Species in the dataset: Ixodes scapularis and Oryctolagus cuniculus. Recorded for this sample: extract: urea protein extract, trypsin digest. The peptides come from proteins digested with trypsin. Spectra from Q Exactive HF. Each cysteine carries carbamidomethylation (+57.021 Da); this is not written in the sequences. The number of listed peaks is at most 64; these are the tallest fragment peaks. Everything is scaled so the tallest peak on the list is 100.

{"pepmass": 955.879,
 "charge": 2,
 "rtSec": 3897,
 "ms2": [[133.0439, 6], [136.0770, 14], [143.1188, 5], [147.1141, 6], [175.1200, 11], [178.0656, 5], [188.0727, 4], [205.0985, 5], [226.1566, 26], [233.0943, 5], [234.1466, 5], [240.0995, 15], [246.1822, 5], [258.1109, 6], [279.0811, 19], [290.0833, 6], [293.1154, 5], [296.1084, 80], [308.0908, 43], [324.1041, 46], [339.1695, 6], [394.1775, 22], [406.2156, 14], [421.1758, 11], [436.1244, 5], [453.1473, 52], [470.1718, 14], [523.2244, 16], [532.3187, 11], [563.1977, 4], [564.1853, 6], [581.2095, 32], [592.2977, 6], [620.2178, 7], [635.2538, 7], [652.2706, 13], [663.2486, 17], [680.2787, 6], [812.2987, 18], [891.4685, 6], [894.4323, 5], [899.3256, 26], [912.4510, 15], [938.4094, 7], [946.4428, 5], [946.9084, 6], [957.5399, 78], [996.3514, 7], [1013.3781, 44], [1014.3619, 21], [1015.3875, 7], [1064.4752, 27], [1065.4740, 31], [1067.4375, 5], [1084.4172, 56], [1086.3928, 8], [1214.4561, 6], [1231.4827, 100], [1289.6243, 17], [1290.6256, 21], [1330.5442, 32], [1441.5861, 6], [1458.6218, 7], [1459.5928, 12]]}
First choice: CYEQVFANSCEECSK
Confidence in the match: 99%
Modified residues: only the fixed ones; Chemical formula: C77H115N21O30S3; Bonds covered: 13 of 14; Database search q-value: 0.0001; Residues the ladder does not order: C1-Y2
Fragment assignments: a1 = 133.04, immonium Y = 136.08, y1 = 147.11, y2 = 234.15, int. EQ-H2O = 240.10, int. EQ = 258.11, int. CE = 290.08, int. YE = 293.12, a2 = 296.11, b2 = 324.10, y3 = 394.18, int. YEQ = 421.18, b3 = 453.15, y4 = 523.22, b4-H2O = 563.20, b4-NH3 = 564.19, b4 = 581.21, y5 = 652.27, b5-NH3 = 663.25, b5 = 680.28, y6 = 812.30, y7 = 899.33, y8-NH3 = 996.35, y8 = 1013.38, y9 = 1084.42, y10-NH3 = 1214.46, y10 = 1231.48, y11 = 1330.54, y12-NH3 = 1441.59, y12 = 1458.62